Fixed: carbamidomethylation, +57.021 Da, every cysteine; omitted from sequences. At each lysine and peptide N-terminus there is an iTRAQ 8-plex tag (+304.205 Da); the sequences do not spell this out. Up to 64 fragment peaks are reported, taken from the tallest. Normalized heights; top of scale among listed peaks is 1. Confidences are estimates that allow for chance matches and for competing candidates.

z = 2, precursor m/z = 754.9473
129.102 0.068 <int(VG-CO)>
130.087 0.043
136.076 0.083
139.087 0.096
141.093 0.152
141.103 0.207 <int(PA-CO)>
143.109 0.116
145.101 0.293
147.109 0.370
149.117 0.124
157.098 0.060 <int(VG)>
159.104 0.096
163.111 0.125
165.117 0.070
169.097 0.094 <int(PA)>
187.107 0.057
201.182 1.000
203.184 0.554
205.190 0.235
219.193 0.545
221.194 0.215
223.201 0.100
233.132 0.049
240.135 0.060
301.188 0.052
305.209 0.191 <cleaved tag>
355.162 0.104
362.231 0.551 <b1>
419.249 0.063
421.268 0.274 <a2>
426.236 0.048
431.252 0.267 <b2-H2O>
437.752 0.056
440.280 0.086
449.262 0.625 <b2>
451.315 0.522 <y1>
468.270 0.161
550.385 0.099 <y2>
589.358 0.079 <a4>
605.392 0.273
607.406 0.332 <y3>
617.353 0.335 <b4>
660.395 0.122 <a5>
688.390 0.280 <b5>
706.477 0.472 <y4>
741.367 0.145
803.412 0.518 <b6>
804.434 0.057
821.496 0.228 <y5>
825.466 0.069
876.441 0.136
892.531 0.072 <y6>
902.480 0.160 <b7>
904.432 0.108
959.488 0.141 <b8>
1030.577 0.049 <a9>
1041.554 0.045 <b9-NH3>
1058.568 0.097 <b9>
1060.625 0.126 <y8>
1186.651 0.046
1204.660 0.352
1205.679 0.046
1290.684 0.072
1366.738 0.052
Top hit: GSPAAN(+0.98)VGVK [firm, 99%]
Molecular formula: C52[13C]14H113N17[15N]2O20
Calculated mass: 1507.8820 Da
Error: -1.3 ppm
Explained intensity: 49%
Bonds covered: 8 of 9
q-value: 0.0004

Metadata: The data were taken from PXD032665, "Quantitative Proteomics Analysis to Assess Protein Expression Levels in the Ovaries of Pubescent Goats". The sample analysed here came from Capra hircus. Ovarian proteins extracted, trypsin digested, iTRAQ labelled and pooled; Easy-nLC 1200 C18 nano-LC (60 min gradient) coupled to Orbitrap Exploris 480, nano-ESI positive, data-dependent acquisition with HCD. Conditions of this sample: strain: Anhui white goat; material: ovary; itraq mix: prepubertal and pubertal ovaries. Protein cleavage by trypsin.